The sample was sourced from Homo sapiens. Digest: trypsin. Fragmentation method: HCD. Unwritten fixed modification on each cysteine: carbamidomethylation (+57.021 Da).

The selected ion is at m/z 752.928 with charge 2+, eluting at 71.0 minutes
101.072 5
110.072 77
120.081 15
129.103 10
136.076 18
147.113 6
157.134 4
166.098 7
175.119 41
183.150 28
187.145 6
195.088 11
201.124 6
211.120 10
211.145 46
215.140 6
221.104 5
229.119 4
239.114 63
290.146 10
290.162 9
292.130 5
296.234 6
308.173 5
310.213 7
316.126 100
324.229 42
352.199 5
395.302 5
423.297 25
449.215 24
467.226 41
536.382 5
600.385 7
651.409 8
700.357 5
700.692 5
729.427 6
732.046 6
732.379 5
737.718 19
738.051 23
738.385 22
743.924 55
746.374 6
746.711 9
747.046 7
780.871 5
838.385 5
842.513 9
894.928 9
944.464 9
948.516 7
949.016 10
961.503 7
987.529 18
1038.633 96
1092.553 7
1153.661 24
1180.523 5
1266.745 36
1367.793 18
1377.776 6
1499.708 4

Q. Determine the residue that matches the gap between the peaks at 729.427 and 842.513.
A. Peak-to-peak difference 113.086; matches leucine or isoleucine (L/I), residue mass 113.084.

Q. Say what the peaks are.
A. y1 +R at 175.12, y5 at 600.39, y6 +E at 729.43, y7 +L at 842.51, y9 +PV at 1038.63, y10 +D at 1153.66, y11 +L at 1266.75, y12 +T at 1367.79, b2 +HT at 239.11, b3 +L at 352.20, b4 +D at 467.23, b2-H2O at 221.10, b4-H2O at 449.22, a2 at 211.12, parent-H2O++ at 743.92, int TL-CO at 187.15, int LD-CO at 201.12, int TL at 215.14, int LD at 229.12, int PVL at 310.21, imm. Q at 101.07, imm. H at 110.07

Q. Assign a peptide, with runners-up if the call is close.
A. HTLDPVLELQLAR [high]